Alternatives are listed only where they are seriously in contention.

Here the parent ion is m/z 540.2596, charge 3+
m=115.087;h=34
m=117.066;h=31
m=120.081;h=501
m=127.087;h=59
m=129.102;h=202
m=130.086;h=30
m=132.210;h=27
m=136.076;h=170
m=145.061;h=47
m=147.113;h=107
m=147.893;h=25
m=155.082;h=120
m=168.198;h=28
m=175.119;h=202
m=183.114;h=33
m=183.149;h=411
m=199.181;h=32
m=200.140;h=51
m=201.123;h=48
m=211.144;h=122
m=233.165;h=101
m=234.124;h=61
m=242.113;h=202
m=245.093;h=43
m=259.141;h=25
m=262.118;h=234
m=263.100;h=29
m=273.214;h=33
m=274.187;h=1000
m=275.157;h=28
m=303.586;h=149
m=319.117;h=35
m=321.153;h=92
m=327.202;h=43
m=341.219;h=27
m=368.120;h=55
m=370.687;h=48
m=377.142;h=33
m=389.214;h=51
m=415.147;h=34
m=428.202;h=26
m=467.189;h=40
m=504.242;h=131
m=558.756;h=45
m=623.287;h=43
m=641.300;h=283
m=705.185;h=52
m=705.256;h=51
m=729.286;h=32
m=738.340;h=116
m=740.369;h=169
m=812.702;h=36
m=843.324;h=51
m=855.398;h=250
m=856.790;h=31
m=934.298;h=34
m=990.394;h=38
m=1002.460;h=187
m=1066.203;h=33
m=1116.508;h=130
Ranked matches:
- SGPLFNFDVHDDVR selected as M+1 [probable]
Matched intensity: 72%
From protein: Protein FAM50A (FAM50A, Q14320)
Protein positions: 276-289
Stretches of unproven order: S1-G2, L4-F5
Marked peaks:
m/z 117.066: a_2
m/z 120.081: immonium F
m/z 127.087: int GP-CO
m/z 145.061: b_2
m/z 155.082: int GP
m/z 175.119: y_1
m/z 183.149: int PL-CO
m/z 211.144: int PL
m/z 234.124: int FN-CO
m/z 242.113: b_3
m/z 262.118: int FN
m/z 263.100: int FD
m/z 274.187: y_2
m/z 321.153: y_5^2
m/z 368.120: int HDD
m/z 370.687: y_6^2
m/z 389.214: y_3
m/z 428.202: y_7^2
m/z 467.189: int DVHD
m/z 504.242: y_4
m/z 558.756: y_9^2
m/z 623.287: y_5-H2O
m/z 641.300: y_5
m/z 740.369: y_6
m/z 855.398: y_7
m/z 1002.460: y_8
m/z 1116.508: y_9

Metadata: Sampled organism(s): Homo sapiens. Sample details: strain: primary adipose-derived stem cells; medium: StemPro E8 serum- and albumin-free medium; time: 24 h preconditioning; method: nanoUPLC C18 reversed phase, Q Exactive Plus, positive mode, label-free. The proteins were cleaved with trypsin. The technique used to fragment the peptides was HCD.